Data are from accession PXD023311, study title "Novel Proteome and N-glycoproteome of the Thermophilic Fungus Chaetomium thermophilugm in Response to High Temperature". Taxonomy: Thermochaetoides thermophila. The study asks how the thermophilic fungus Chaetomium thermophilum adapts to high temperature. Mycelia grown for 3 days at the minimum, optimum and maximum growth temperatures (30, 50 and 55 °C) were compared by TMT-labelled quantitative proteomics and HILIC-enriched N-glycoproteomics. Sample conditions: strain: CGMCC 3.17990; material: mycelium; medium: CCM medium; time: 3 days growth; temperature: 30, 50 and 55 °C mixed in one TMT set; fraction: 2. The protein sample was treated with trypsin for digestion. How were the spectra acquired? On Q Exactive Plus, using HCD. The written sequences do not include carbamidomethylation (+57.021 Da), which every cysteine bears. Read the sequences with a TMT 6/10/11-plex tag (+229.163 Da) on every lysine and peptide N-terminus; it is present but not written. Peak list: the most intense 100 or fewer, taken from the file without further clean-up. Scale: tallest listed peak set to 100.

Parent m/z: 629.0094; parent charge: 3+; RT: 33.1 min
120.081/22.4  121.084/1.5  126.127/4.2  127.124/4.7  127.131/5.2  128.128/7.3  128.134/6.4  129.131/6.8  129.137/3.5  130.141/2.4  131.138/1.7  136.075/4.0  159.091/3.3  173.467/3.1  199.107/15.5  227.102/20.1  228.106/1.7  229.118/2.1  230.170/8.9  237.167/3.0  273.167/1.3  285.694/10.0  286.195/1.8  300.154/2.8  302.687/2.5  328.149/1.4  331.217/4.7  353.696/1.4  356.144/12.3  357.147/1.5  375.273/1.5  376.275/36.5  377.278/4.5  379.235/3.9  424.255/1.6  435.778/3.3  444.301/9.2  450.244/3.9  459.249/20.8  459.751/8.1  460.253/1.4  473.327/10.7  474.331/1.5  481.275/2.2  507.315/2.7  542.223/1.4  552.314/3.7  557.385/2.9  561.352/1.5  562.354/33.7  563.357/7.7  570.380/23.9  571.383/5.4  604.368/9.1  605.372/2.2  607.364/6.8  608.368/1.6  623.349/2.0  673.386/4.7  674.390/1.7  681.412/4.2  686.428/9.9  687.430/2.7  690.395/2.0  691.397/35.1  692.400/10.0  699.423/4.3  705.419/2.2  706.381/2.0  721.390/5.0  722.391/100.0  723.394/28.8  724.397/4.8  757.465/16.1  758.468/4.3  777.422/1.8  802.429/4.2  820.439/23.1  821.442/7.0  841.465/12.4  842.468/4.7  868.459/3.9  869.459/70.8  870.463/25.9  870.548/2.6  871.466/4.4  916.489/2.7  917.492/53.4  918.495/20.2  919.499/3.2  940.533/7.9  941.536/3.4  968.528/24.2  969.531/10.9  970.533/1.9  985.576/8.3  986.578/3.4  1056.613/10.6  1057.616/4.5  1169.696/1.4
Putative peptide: TLYDFVPEEWK, 99%
Calculated monoisotopic mass: 1884.0075 Da; Error: -0.6 ppm; Organism: Chaetomium thermophilum; Order not shown by the fragments: none
Fragment assignments: y1 at 376.28; y2 at 562.35; y3 at 691.40; y4 at 820.44; y5 at 917.49; y5 2+ at 459.25; b1 at 331.22; b2 at 444.30; b3 at 607.36; b4 at 722.39; b5 at 869.46; b6 at 968.53; y2-NH3 2+ at 273.17; y3-H2O at 673.39; y4-H2O at 802.43; y5-H2O 2+ at 450.24; a5 at 841.47; a6 at 940.53; PE-CO internal at 199.11; PE internal at 227.10; PEE internal at 356.14; PEEW internal at 542.22; F immonium at 120.08; Y immonium at 136.08; W immonium at 159.09; cleaved tag at 230.17; tag reporter at 126.13; tag reporter at 127.12; tag reporter at 127.13; tag reporter at 128.13; tag reporter at 128.13; tag reporter at 129.13; tag reporter at 129.14; tag reporter at 130.14; tag reporter at 131.14; F immonium isotope at 121.08; PE internal isotope at 228.11; PEE internal isotope at 357.15; y1 isotope at 377.28; y5 2+ isotope at 459.75; y5 2+ 2nd isotope at 460.25; y2 isotope at 563.36; b3 isotope at 608.37; y3-H2O isotope at 674.39; y3 isotope at 692.40; b4 isotope at 723.39; b4 2nd isotope at 724.40; y4 isotope at 821.44; a5 isotope at 842.47; b5 isotope at 870.46; b5 2nd isotope at 871.47; y5 isotope at 918.50; y5 2nd isotope at 919.50; a6 isotope at 941.54; b6 isotope at 969.53; b6 2nd isotope at 970.53